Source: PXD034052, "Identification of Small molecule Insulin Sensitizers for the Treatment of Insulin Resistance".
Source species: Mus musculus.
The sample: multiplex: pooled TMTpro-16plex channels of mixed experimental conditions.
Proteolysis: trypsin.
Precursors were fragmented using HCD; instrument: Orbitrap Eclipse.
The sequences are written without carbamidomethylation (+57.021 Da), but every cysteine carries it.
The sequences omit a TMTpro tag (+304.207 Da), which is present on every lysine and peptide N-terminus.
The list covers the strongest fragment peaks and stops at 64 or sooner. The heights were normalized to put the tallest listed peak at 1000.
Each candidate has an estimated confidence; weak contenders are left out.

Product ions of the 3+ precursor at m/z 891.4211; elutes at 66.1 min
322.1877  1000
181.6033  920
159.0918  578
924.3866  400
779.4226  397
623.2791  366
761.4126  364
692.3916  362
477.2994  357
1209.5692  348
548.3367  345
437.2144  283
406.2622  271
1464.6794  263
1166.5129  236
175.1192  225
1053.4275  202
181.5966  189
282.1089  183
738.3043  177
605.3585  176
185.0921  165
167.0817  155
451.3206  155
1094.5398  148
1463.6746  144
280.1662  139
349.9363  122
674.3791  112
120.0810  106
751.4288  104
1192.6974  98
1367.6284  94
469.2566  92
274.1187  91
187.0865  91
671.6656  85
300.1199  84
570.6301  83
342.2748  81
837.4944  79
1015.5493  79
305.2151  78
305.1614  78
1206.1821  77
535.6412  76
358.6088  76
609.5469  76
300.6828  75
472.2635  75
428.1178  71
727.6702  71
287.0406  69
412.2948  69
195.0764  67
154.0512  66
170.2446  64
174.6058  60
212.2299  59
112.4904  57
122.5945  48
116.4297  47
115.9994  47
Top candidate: TAAGSSWEDPSLLEWDADDFR
ID confidence: 99%
Close rivals: none
Formula: C112[13C]7H171N27[15N]2O41 | Theoretical neutral mass: 2671.2363 Da | Protein: RNA-binding protein 42 (Rbm42, Q91V81) | Residues: 360-380 | Residues the ladder does not order: W7-E8, P10-L12, A17-D18
Interpreted peaks:
322.1877  1000 y2
181.6033  920 ?
159.0918  578 imm(W)
924.3866  400 y7
779.4226  397 b6
623.2791  366 y5
761.4126  364 b6-18
692.3916  362 b5
477.2994  357 b2
1209.5692  348 b9
548.3367  345 b3
437.2144  283 y3
406.2622  271 b1
1464.6794  263 ?
1166.5129  236 y9
175.1192  225 y1
1053.4275  202 y8
181.5966  189 ?
282.1089  183 internal-DPS-18
738.3043  177 y6
605.3585  176 b4
185.0921  165 internal-PS
167.0817  155 internal-PS-18
451.3206  155 ?
1094.5398  148 b8
1463.6746  144 y12
280.1662  139 ?
349.9363  122 ?
674.3791  112 b5-18
120.0810  106 imm(F)
751.4288  104 a6
1192.6974  98 ?
1367.6284  94 ?
469.2566  92 ?
274.1187  91 internal-SW
187.0865  91 ?
671.6656  85 ?
300.1199  84 internal-DPS
570.6301  83 ?
342.2748  81 ?
837.4944  79 ?
1015.5493  79 ?
305.2151  78 intact tag
305.1614  78 y2-17
1206.1821  77 ?
535.6412  76 ?
358.6088  76 ?
609.5469  76 ?
300.6828  75 ?
472.2635  75 ?
428.1178  71 ?
727.6702  71 ?
287.0406  69 ?
412.2948  69 ?
195.0764  67 ?
154.0512  66 ?
170.2446  64 ?
174.6058  60 ?
212.2299  59 ?
112.4904  57 ?
122.5945  48 ?
116.4297  47 ?
115.9994  47 ?